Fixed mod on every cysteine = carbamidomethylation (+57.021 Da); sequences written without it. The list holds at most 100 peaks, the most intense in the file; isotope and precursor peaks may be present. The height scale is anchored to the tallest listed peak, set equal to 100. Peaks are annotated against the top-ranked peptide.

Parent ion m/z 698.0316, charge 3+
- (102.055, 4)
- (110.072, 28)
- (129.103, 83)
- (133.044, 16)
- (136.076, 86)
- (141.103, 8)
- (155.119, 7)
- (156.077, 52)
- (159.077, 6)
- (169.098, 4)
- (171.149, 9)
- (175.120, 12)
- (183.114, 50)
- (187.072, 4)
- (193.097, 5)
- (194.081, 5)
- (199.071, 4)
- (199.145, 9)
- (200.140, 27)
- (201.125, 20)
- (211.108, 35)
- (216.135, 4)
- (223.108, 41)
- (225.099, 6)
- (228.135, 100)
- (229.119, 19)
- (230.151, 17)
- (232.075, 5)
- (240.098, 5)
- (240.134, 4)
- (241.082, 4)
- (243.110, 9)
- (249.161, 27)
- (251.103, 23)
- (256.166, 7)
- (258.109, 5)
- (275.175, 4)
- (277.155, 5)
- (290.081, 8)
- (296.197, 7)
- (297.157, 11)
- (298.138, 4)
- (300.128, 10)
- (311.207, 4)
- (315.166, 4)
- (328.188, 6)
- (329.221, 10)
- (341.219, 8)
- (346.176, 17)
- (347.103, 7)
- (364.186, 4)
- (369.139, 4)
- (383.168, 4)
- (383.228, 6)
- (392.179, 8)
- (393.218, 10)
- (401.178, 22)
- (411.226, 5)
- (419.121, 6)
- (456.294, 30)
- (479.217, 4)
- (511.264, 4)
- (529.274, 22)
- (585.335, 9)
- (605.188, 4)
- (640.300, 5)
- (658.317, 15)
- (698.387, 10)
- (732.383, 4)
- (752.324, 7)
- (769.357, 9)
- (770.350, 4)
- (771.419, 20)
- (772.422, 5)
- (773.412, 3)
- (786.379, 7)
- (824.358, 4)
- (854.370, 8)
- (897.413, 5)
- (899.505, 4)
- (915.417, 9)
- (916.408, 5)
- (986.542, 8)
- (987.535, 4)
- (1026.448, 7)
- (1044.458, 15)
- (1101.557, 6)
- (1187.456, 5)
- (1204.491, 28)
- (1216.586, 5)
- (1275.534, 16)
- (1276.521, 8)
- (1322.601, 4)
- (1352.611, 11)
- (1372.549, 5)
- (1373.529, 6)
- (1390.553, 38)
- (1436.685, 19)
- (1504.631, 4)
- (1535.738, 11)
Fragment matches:
ion	m/z
immonium E	102.055
immonium Y	136.076
y1	175.120
b2	230.151
b3-H2O	311.207
b3	329.221
y4	456.294
y5	585.335
y6	771.419
y6 M+1	772.422
y7	899.505
y8	986.542
y9	1101.557
y10	1216.586
y12	1436.685
y13	1535.738
Putative peptide: TKVVEVGYDDSKWEPALR
Match confidence: confident, 99%
Modified residues: none
Chemical formula: C94H146N24O30
Theoretical neutral mass: 2091.0637 Da
Error: +4.4 ppm
Explained intensity: 19%
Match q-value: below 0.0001
Protein match: ABC transporter substrate-binding protein PnrA-like domain-containing protein (HMPREF9195_01189, A0AA87NRV4)
Protein positions: 65-82
Measured neutral mass: 2091.073 Da
Stretches of unproven order: T1-K2, V4-E5, G7-Y8, P15-L17
Another precursor seems to contribute: LNLSYIDACEEQEKTGSH, charge 3, m/z 698.66; its peaks: y1 156.077, b2 228.135, y2 243.110, y3 300.128, b3 341.219, y4 401.178, y5 529.274, y6 658.317, y7 786.379, y8 915.417, y9 1044.458, y10 1204.491, y11 1275.534, y12 1390.553

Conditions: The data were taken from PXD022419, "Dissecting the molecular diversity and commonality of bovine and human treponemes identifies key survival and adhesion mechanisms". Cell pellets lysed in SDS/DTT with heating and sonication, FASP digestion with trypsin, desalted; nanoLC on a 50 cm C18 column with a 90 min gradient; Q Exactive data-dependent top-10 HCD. Sample details: material: cell pellet. Digest: trypsin. Instrument of acquisition: Q Exactive.